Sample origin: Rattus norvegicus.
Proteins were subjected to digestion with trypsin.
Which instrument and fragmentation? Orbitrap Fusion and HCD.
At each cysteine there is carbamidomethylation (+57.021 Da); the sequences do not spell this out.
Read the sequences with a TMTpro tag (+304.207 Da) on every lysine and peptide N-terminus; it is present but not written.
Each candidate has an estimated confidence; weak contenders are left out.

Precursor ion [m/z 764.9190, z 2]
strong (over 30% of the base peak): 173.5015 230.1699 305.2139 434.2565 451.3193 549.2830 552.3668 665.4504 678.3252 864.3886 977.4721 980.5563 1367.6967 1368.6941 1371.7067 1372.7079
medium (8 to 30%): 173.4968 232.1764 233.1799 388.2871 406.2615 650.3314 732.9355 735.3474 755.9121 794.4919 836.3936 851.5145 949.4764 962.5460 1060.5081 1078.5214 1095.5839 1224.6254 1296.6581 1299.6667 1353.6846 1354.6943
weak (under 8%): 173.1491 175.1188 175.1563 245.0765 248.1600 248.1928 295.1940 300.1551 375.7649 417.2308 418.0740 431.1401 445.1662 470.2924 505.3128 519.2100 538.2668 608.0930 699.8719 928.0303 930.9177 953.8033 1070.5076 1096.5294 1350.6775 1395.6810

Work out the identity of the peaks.
451.3193 = y1 +K; 552.3668 = y2 +T; 665.4504 = y3 +I; 794.4919 = y4 +E; 851.5145 = y5 +G; 980.5563 = y6 +E; 1095.5839 = y7 +D; 434.2565 = b1 +E; 549.2830 = b2 +D; 678.3252 = b3 +E; 735.3474 = b4 +G; 864.3886 = b5 +E; 977.4721 = b6 +I; 1078.5214 = b7 +T; 962.5460 = y6-H2O; 1060.5081 = b7-H2O; 406.2615 = a1; 650.3314 = a3; 836.3936 = a5; 949.4764 = a6; 755.9121 = precursor-H2O++; 245.0765 = DE internal; 300.1551 = GEI internal; 431.1401 = DEGE internal; 305.2139 = intact tag

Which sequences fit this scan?
EDEGEITK
Chance of being right: 99%

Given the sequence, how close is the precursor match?
Error in ppm: -2.8 (calculated m/z 764.9212).

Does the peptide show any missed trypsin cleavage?
Missed sites: 0.